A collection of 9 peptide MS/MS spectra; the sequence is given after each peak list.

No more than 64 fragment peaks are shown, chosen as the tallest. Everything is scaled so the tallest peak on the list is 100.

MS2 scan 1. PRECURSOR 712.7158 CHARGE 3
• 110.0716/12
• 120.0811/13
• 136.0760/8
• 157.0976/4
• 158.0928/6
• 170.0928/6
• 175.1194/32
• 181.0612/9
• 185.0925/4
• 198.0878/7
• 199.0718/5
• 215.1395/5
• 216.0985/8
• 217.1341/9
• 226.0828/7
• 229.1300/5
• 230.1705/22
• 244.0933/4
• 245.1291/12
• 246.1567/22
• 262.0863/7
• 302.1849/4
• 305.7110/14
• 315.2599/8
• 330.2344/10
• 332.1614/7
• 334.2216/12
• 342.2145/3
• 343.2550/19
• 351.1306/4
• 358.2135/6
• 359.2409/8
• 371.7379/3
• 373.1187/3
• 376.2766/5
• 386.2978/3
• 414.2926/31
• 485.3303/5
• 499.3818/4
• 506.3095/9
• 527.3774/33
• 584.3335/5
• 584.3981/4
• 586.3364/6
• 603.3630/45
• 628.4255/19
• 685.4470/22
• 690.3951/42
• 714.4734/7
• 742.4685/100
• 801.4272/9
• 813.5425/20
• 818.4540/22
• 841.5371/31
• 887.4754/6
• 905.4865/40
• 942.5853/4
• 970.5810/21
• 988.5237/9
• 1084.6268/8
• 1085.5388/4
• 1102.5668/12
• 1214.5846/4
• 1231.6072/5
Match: (tmt)-IALTGGVENM(ox)SQSPFIAR
Confidence: very strong
Close rivals: none
Modifications: a TMT 6/10/11-plex tag on the N-terminus and oxidation on M10; Theoretical neutral mass: 2135.1248 Da; Precursor error: +0.4 ppm; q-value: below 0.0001; Source protein: HL08109p (Acaa, Q9VL70); Protein positions: 115-132; Observed mass: 2135.126 Da
Marked peaks: 120.08 (imm F), 157.10 (int. GV), 158.09 (y1-NH3), 175.12 (y1), 185.09 (int. SP), 198.09 (int. SQ-H2O), 215.14 (int. LT), 216.10 (int. SQ), 217.13 (int. PF-CO), 226.08 (int. EN-H2O), 229.13 (y2-NH3), 230.17 (intact tag), 244.09 (int. EN), 245.13 (int. PF), 246.16 (y2), 262.09 (int. NM(ox)), 302.18 (y5++), 315.26 (a1), 332.16 (int. SPF), 342.21 (y3-NH3), 343.26 (b1), 358.21 (int. PFI), 359.24 (y3), 386.30 (a2), 414.29 (b2), 499.38 (a3), 506.31 (y4), 527.38 (b3), 586.34 (y5-NH3), 603.36 (y5), 628.43 (b4), 685.45 (b5), 690.40 (y6), 714.47 (a6), 742.47 (b6), 801.43 (y7-NH3), 813.54 (a7), 818.45 (y7), 841.54 (b7), 887.48 (y8-H2O), 905.49 (y8), 942.59 (a8), 970.58 (b8), 988.52 (y9-CH4SO), 1084.63 (b9), 1102.57 (y10-CH4SO), 1231.61 (y11-CH4SO)

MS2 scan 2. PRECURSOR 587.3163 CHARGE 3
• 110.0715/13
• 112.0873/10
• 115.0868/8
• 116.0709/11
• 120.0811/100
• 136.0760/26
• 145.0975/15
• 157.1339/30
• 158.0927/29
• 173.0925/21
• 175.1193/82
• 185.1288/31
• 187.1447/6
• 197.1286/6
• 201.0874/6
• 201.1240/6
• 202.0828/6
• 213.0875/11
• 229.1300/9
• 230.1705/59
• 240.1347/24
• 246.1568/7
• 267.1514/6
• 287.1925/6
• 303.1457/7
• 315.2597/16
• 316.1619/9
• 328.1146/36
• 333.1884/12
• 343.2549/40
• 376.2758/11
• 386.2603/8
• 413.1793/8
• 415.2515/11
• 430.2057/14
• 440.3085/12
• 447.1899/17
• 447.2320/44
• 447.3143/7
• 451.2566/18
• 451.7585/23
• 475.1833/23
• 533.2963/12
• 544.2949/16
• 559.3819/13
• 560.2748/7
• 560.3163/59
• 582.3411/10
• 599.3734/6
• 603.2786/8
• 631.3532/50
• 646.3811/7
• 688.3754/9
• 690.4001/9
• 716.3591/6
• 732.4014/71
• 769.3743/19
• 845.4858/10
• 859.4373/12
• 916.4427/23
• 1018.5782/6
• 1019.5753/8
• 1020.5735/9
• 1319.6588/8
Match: (tmt)-GQEVTDYRFFIR
Confidence: very strong
Close rivals: none
Modifications: a TMT 6/10/11-plex tag on the N-terminus; Theoretical neutral mass: 1758.9256 Da; Precursor error: +0.8 ppm; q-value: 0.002; Source protein: Acetyl-CoA carboxylase, isoform A (Acc, A1Z784); Protein positions: 1543-1554; Observed mass: 1758.927 Da
Marked peaks: 112.09 (imm R-NH3), 120.08 (imm F), 136.08 (imm Y), 158.09 (y1-NH3), 175.12 (y1), 230.17 (intact tag), 287.19 (b1), 415.25 (b2), 451.26 (y6++), 544.29 (b3), 582.34 (y4), 859.44 (b6)

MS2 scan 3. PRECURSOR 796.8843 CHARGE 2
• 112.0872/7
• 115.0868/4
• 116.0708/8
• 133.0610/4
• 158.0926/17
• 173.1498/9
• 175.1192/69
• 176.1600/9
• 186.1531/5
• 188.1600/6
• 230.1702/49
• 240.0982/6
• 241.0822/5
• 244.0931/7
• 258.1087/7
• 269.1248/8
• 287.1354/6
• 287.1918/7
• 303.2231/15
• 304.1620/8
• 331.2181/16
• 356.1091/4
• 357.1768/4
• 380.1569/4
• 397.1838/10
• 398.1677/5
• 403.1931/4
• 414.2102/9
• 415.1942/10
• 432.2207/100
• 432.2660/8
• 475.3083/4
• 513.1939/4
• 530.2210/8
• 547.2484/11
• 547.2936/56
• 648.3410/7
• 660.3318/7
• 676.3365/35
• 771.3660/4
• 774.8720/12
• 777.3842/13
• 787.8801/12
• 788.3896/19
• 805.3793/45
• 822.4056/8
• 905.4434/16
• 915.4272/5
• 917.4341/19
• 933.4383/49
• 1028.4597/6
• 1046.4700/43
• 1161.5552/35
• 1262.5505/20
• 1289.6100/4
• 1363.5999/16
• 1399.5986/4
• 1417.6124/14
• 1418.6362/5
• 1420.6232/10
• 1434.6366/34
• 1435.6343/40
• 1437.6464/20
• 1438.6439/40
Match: (tmt)-TTDEEQIDQER
Confidence: very strong
Close rivals: none
Modifications: a TMT 6/10/11-plex tag on the N-terminus; Theoretical neutral mass: 1591.7528 Da; Precursor error: +0.8 ppm; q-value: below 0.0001; Source protein: Mitoferrin (mfrn, Q9VAY3); Protein positions: 310-320; Observed mass: 1591.754 Da
Marked peaks: 112.09 (imm R-NH3), 158.09 (y1-NH3), 175.12 (y1), 230.17 (intact tag), 240.10 (int. EQ-H2O), 244.09 (int. DQ), 258.11 (int. EQ), 287.14 (y2-NH3), 303.22 (a1), 304.16 (y2), 331.22 (b1), 357.18 (int. QID), 414.21 (y3-H2O), 415.19 (y3-NH3), 432.22 (y3), 432.27 (b2), 530.22 (y4-NH3), 547.25 (y4), 547.29 (b3), 648.34 (a4), 660.33 (y5), 676.34 (b4), 771.37 (y6-NH3), 777.38 (a5), 787.88 (precursor-H2O++), 788.39 (y6), 805.38 (b5), 905.44 (a6), 915.43 (b6-H2O), 917.43 (y7), 933.44 (b6), 1028.46 (y8-H2O), 1046.47 (y8), 1161.56 (b8), 1262.55 (y10), 1289.61 (b9)

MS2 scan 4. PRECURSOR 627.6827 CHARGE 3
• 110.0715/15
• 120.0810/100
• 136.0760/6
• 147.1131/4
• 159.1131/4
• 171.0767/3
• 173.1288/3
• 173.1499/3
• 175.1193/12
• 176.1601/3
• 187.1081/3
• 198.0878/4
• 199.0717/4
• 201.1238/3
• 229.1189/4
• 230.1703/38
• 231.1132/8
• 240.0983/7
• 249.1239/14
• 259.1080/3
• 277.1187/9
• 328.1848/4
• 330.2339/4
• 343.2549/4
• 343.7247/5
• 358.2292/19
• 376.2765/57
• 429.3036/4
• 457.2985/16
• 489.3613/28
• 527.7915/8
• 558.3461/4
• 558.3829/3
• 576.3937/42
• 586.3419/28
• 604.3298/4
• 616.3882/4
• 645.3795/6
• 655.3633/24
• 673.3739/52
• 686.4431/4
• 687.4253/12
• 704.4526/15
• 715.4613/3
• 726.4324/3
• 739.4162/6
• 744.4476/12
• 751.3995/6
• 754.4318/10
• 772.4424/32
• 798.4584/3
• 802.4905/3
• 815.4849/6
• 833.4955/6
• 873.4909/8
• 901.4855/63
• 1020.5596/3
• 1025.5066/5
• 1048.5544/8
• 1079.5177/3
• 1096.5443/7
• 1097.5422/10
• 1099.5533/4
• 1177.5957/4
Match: (tmt)-QVESVEFEQSLK(tmt)
Confidence: very strong
Close rivals: none
Modifications: a TMT 6/10/11-plex tag on the N-terminus and a TMT 6/10/11-plex tag on K12; Theoretical neutral mass: 1880.0297 Da; Precursor error: -1.8 ppm; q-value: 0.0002; Source protein: EG:100G10.7 protein (Spg7, O76867); Protein positions: 797-808; Observed mass: 1880.026 Da
Marked peaks: 120.08 (imm F), 159.11 (int. SV-CO), 173.13 (int. SL-CO), 187.11 (int. SV), 201.12 (int. SL), 229.12 (int. VE), 230.17 (intact tag), 249.12 (int. EF-CO), 259.11 (int. EF-H2O), 277.12 (int. EF), 330.23 (a1), 343.72 (y4-H2O++), 358.23 (b1), 376.28 (y1), 429.30 (a2), 457.30 (b2), 489.36 (y2), 558.35 (a3), 558.38 (y3-H2O), 576.39 (y3), 586.34 (b3), 645.38 (a4), 655.36 (b4-H2O), 673.37 (b4), 686.44 (y4-H2O), 687.43 (y4-NH3), 704.45 (y4), 744.45 (a5), 754.43 (b5-H2O), 772.44 (b5), 815.48 (y5-H2O), 833.50 (y5), 873.49 (a6), 901.49 (b6), 1020.56 (a7), 1048.55 (b7), 1177.60 (b8)

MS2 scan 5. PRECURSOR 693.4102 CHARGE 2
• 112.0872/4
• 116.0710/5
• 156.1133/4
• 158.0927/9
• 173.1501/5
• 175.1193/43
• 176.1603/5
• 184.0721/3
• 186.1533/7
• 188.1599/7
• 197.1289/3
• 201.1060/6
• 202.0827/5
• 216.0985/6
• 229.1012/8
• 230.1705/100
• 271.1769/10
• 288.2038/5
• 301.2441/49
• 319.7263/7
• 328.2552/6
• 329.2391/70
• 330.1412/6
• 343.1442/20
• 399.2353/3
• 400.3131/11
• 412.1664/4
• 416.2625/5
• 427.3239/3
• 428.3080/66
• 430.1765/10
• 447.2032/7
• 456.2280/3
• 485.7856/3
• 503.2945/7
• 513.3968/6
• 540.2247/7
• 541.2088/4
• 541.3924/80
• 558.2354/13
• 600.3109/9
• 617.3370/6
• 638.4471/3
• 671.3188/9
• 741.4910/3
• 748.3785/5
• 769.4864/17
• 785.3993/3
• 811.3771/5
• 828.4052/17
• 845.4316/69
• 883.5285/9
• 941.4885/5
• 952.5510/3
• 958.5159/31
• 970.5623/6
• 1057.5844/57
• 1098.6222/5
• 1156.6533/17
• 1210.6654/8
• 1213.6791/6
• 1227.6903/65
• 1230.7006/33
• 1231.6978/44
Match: (tmt)-VVLPMNSQIR
Confidence: very strong
Close rivals: none
Modifications: a TMT 6/10/11-plex tag on the N-terminus; Theoretical neutral mass: 1384.8063 Da; Precursor error: -0.4 ppm; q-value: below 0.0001; Observed mass: 1384.806 Da
Marked peaks: 112.09 (imm R-NH3), 158.09 (y1-NH3), 175.12 (y1), 184.07 (int. NS-H2O), 201.11 (int. PM-CO), 202.08 (int. NS), 216.10 (int. SQ), 229.10 (int. PM), 230.17 (intact tag), 271.18 (y2-NH3), 288.20 (y2), 301.24 (a1), 329.24 (b1), 330.14 (int. NSQ), 343.14 (int. PMN), 399.24 (y3-NH3), 400.31 (a2), 416.26 (y3), 428.31 (b2), 430.18 (int. PMNS), 456.23 (int. LPMN), 503.29 (y4), 513.40 (a3), 541.39 (b3), 558.24 (int. PMNSQ), 600.31 (y5-NH3), 617.34 (y5), 638.45 (b4), 671.32 (int. PMNSQI), 741.49 (a5), 748.38 (y6), 769.49 (b5), 828.41 (y7-NH3), 845.43 (y7), 883.53 (b6), 941.49 (y8-NH3), 952.55 (b7-H2O), 958.52 (y8), 970.56 (b7), 1057.58 (y9), 1098.62 (b8)

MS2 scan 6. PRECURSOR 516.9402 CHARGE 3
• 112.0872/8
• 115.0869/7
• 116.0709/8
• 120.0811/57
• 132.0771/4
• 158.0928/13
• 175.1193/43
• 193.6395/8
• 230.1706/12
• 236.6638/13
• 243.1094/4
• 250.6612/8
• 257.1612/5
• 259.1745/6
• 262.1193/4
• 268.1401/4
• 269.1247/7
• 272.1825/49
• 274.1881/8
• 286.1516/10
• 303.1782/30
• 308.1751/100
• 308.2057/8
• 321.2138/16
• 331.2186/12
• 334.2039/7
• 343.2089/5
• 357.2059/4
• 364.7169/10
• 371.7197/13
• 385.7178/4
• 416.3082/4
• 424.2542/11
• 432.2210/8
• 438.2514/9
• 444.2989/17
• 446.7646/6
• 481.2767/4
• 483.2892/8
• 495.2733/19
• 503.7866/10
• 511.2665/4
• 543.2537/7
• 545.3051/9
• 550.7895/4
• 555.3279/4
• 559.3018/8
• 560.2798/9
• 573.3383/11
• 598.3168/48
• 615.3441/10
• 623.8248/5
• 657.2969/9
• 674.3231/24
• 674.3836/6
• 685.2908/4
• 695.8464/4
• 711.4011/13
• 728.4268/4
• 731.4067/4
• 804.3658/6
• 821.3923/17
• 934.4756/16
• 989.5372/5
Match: (tmt)-RNDLFNQEQR
Confidence: very strong
Close rivals: none
Modifications: a TMT 6/10/11-plex tag on the N-terminus; Theoretical neutral mass: 1547.8007 Da; Precursor error: -1.3 ppm; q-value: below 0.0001; Source protein: Large ribosomal subunit protein mL39 (mRpL39, Q9VUJ0); Protein positions: 37-46; Observed mass: 1547.799 Da
Marked peaks: 112.09 (imm R-NH3), 120.08 (imm F), 158.09 (y1-NH3), 175.12 (y1), 193.64 (b1++), 230.17 (intact tag), 243.11 (int. NQ), 250.66 (b2++), 262.12 (int. FN), 286.15 (y2-NH3), 303.18 (y2), 308.18 (b3++), 364.72 (b4++), 432.22 (y3), 438.25 (b5++), 483.29 (b2-NH3), 495.27 (b6++), 511.27 (precursor-NH3+++), 543.25 (y4-NH3), 550.79 (b7-NH3++), 559.30 (b7++), 560.28 (y4), 598.32 (b3-NH3), 615.34 (b3), 623.82 (b8++), 657.30 (y5-NH3), 674.32 (y5), 711.40 (b4-NH3), 728.43 (b4), 804.37 (y6-NH3), 821.39 (y6), 934.48 (y7), 989.54 (b6)

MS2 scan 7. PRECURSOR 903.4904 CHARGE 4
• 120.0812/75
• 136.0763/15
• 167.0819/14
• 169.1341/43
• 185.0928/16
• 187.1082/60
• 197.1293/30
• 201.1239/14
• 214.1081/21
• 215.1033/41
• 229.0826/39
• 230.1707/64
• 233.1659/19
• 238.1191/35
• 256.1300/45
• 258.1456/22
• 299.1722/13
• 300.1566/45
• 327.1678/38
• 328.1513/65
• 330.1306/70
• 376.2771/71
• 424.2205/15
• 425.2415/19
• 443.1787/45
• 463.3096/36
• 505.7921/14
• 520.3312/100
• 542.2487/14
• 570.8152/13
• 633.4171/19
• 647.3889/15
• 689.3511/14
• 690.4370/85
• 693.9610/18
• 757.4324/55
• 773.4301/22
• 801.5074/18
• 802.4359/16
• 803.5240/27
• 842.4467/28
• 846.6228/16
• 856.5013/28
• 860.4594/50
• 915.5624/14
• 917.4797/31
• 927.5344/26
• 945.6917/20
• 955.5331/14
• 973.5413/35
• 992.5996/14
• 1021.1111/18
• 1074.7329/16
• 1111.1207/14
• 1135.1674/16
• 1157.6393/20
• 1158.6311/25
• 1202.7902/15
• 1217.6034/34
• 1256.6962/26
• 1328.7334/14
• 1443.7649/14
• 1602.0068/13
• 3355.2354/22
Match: (ac)-ADVDVDVPSAAPVLDGAM(ox)DINTALQEVLK(tmt)K(tmt)
Confidence: strong
Close rivals: none
Modifications: acetylation on the N-terminus, oxidation on M18, a TMT 6/10/11-plex tag on K29 and a TMT 6/10/11-plex tag on K30; Theoretical neutral mass: 3609.9217 Da; Precursor error: +3.0 ppm; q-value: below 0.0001; Observed mass: 3609.932 Da
Marked peaks: 229.08 (b2), 230.17 (intact tag), 238.12 (int. PSA-H2O), 256.13 (int. PSA), 300.16 (a3), 327.17 (int. PSAA), 328.15 (b3), 330.13 (int. DVD), 376.28 (y1), 424.22 (int. PSAAP), 425.24 (int. PVLD), 443.18 (b4), 542.25 (b5), 693.96 (y8++), 801.51 (y10++), 846.62 (y3), 915.56 (y12++), 945.69 (y4), 1074.73 (y5), 1202.79 (y6), 1602.01 (y10)

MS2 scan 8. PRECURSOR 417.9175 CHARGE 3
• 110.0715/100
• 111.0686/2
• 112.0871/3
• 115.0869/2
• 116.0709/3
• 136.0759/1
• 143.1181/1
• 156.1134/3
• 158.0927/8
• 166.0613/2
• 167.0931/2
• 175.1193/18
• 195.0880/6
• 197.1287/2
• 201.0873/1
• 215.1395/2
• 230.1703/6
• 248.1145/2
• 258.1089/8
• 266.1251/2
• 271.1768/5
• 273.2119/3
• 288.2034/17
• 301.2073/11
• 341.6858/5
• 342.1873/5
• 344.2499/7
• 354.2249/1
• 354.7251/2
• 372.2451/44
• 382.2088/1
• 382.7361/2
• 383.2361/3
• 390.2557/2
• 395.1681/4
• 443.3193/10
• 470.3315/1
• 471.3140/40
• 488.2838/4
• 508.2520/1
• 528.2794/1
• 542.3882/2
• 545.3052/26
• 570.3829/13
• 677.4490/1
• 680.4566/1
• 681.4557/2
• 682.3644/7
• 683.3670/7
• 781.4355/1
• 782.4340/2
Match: (tmt)-AAVVHGAELR
Confidence: very strong
Close rivals: none
Modifications: a TMT 6/10/11-plex tag on the N-terminus; Theoretical neutral mass: 1250.7298 Da; Precursor error: +0.7 ppm; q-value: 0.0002; Observed mass: 1250.731 Da
Marked peaks: 110.07 (imm H), 112.09 (imm R-NH3), 158.09 (y1-NH3), 167.09 (int. HG-CO), 175.12 (y1), 195.09 (int. HG), 201.09 (int. AE), 230.17 (intact tag), 258.11 (int. GAE), 266.13 (int. HGA), 271.18 (y2-NH3), 273.21 (a1), 288.20 (y2), 301.21 (b1), 341.69 (y6++), 344.25 (a2), 354.22 (b5++), 372.25 (b2), 382.74 (b6++), 395.17 (int. HGAE), 443.32 (a3), 471.31 (b3), 488.28 (y4), 528.28 (y5-NH3), 542.39 (a4), 545.31 (y5), 570.38 (b4), 682.36 (y6), 781.44 (y7)

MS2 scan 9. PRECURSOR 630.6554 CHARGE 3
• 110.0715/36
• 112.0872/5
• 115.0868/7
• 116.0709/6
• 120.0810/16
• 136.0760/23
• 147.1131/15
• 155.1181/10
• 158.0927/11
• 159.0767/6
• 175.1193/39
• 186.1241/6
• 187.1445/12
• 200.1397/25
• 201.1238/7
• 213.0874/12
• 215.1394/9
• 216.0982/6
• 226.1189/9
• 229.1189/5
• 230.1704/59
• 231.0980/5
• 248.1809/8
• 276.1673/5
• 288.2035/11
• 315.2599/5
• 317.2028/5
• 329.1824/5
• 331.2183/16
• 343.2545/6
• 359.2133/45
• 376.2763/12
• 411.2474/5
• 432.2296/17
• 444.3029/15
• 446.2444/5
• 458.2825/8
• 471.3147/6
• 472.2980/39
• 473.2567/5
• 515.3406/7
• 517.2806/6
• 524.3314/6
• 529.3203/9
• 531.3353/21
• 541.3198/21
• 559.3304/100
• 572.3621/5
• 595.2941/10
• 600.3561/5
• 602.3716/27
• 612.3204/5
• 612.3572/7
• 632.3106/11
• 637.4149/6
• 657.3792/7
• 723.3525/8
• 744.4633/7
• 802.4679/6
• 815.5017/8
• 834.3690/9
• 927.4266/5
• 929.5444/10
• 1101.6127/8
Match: (tmt)-SDYQATDQDILHVR
Confidence: strong
Close rivals: none
Modifications: a TMT 6/10/11-plex tag on the N-terminus; Theoretical neutral mass: 1888.9482 Da; Precursor error: -2.0 ppm; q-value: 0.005; Source protein: Guanine nucleotide-binding protein subunit alpha (BcDNA:SD21019, Q8MQV5); Protein positions: 164-177; Observed mass: 1888.944 Da
Marked peaks: 110.07 (imm H), 112.09 (imm R-NH3), 136.08 (imm Y), 158.09 (y1-NH3), 175.12 (y1), 230.17 (intact tag), 317.20 (b1), 411.25 (y3), 432.23 (b2), 524.33 (y4), 595.29 (b3), 637.41 (y5), 723.35 (b4)

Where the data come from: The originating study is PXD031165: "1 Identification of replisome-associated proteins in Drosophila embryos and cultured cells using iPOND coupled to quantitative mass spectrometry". Derived from Drosophila melanogaster. Sample conditions: extract: iPOND streptavidin pull-down of EdU-labelled nascent chromatin; multiplexed conditions: EdU pulse and thymidine chase replicates. Protease used: trypsin. Precursors were fragmented using HCD.